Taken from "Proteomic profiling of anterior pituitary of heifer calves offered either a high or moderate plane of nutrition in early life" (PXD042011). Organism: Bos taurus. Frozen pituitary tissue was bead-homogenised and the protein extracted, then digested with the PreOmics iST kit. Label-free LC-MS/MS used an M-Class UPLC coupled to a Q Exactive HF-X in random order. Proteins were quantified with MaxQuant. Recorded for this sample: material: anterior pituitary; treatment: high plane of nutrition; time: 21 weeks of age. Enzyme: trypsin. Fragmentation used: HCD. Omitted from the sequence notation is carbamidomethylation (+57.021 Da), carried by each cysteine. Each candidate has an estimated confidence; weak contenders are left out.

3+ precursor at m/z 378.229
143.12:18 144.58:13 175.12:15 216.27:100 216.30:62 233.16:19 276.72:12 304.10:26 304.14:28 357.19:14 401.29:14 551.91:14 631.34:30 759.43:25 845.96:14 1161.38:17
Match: LFLKDDLLR [99%]
Modified residues: none
Molecular formula: C53H89N13O14
Cleavages seen: 4 of 8
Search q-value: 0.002
Residues the ladder does not order: L1-L3
Annotated peaks:
175.12	y1
401.29	y3
631.34	y5
759.43	y6
233.16	a2